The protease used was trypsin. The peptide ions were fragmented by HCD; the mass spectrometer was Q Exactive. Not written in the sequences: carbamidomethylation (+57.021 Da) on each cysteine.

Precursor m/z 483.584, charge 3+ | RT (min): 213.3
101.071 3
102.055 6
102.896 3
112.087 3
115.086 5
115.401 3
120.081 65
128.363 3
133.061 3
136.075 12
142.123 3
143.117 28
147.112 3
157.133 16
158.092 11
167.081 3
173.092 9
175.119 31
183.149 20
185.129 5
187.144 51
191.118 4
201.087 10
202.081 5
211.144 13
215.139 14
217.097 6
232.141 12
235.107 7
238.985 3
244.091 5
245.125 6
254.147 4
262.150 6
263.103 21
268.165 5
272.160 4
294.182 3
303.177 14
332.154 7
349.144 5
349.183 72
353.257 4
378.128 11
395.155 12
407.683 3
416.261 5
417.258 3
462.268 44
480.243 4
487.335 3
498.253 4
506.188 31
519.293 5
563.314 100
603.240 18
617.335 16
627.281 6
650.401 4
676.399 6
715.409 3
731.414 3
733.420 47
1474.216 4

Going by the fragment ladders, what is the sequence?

A precursor at m/z 483.584 with charge 3+ means a neutral mass of 1447.730 Da.

Series: y; read from: C-terminus; start: water plus a proton (19.018):
y1 175.119: +156.101 = R
y2 262.150: +87.031 = S
y3 349.183: +87.033 = S
y4 462.268: +113.085 = L/I
y5 563.314: +101.046 = T
y6 676.399: +113.085 = L/I
y7 733.420: +57.021 = G
MH+ - last y ion: 715.32 = a gap (residues unknown)

The b series is read from the N-terminus and starts from a proton (1.007):
b2 263.103: +262.096 = maybe D + F, or M + M; order not shown
b3 378.128: +115.025 = D
b4 506.188: +128.060 = Q
b5 603.240: +97.052 = P

Between the cleavages of b 603.240 and y 733.420, by the precursor mass: 113.08 = L/I

Partial sequence: [262.096 Da]DQPLGLTLSSR. L is written for L/I.

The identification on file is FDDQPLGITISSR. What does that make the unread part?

The gap of 262.096 is FD, calculated 262.095.
Calculated mass 1447.731 Da; observed 1447.730 Da.

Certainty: 99%
Annotation: 101.071 [Q immonium], 112.087 [R-17 immonium], 120.081 [F immonium], 158.092 [y1-17], 175.119 [y1], 183.149 [internal-PL-28], 187.144 [internal-IT-28], 211.144 [internal-PL], 215.139 [internal-IT], 235.107 [a2], 244.091 [internal-DQ], 245.125 [y2-17], 254.147 [internal-GIT-18], 262.150 [y2], 263.103 [b2], 268.165 [internal-PLG], 272.160 [internal-GIT], 332.154 [y3-17], 349.183 [y3], 378.128 [b3], 462.268 [y4], 506.188 [b4], 563.314 [y5], 603.240 [b5], 676.399 [y6], 715.409 [y7-18], 733.420 [y7]